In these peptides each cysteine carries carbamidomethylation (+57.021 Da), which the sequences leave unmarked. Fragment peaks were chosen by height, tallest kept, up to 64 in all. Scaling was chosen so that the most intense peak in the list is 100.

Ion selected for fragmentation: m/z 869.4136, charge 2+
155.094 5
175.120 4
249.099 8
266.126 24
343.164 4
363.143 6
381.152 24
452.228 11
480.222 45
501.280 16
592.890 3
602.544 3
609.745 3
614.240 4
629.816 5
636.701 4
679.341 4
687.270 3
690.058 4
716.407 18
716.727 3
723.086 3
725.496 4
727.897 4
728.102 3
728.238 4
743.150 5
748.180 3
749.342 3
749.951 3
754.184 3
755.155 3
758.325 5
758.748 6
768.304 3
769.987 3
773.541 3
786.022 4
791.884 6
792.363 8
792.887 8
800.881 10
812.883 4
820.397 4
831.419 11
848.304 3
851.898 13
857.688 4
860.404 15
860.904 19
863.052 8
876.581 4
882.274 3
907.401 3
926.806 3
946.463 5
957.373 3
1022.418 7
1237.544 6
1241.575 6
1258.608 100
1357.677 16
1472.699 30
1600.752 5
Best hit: HQDVPSQDDSKPTQR - 0.99
PTMs: none | Calculated monoisotopic mass: 1736.8078 Da | Error: +2.8 ppm | Intensity explained: 71% | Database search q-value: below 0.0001 | Organism: Homo sapiens | Order taken from the database: P5-Q7, S10-K11, P12-Q14
Ions assigned: 175.120 (y1), 249.099 (b2-17), 266.126 (b2), 343.164 (internal QDV), 363.143 (b3-18), 381.152 (b3), 452.228 (a4), 480.222 (b4), 501.280 (y4), 629.816 (y11^2), 679.341 (y12^2), 716.407 (y6), 791.884 (y14-18^2), 792.363 (b7), 800.881 (y14^2), 860.404 (prec-18^2), 860.904 (prec-17^2), 907.401 (b8), 946.463 (y8), 1022.418 (b9), 1237.544 (b11), 1241.575 (y11-17), 1258.608 (y11), 1357.677 (y12), 1472.699 (y13), 1600.752 (y14)

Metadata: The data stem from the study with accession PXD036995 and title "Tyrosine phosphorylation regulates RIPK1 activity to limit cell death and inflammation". Biological source: Homo sapiens. Recorded for this sample: strain: HEK293T; material: cells; genotype: overexpression of Flag-tagged human RIPK1; treatment: anti-Flag pull-down of Flag-RIPK1; extract: anti-Flag immunoprecipitate, in-gel tryptic digest. Digestion protease: trypsin. The mass spectrometer used was Orbitrap Fusion, with HCD as the fragmentation method.